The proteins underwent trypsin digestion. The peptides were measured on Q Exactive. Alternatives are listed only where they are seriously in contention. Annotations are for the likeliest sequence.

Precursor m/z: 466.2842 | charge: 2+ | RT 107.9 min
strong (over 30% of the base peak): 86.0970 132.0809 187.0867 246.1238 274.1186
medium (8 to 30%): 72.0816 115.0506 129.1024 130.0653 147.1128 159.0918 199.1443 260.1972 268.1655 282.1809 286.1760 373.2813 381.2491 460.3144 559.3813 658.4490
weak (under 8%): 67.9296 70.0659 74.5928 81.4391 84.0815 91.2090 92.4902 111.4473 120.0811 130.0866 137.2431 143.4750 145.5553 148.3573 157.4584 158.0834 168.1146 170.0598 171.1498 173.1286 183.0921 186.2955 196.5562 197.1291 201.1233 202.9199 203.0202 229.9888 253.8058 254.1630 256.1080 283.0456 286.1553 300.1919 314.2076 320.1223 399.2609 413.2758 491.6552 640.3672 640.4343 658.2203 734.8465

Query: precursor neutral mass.
It is 930.554 Da, since (m/z − 1.00728) × 2 gives that value.

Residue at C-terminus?
Residue: lysine (K).

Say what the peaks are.
147.1128 [y1 +K] | 260.1972 [y2 +L] | 373.2813 [y3 +L] | 460.3144 [y4 +S] | 559.3813 [y5 +V] | 658.4490 [y6 +V] | 274.1186 [b2 +SW] | 129.1024 [y1-H2O] | 130.0866 [y1-NH3] | 640.4343 [y6-H2O] | 256.1080 [b2-H2O] | 246.1238 [a2] | 171.1498 [internal VV-CO] | 173.1286 [internal SL-CO] | 199.1443 [internal VV] | 201.1233 [internal SL] | 268.1655 [internal VVS-H2O] | 282.1809 [internal VSL-H2O] | 286.1553 [internal WV] | 286.1760 [internal VVS] | 300.1919 [internal VSL] | 314.2076 [internal SLL] | 399.2609 [internal VVSL] | 413.2758 [internal VSLL] | 72.0816 [V immonium] | 84.0815 [K-NH3 immonium] | 86.0970 [L/I immonium] | 159.0918 [W immonium]

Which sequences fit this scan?
#1 SWVVSLLK - near certain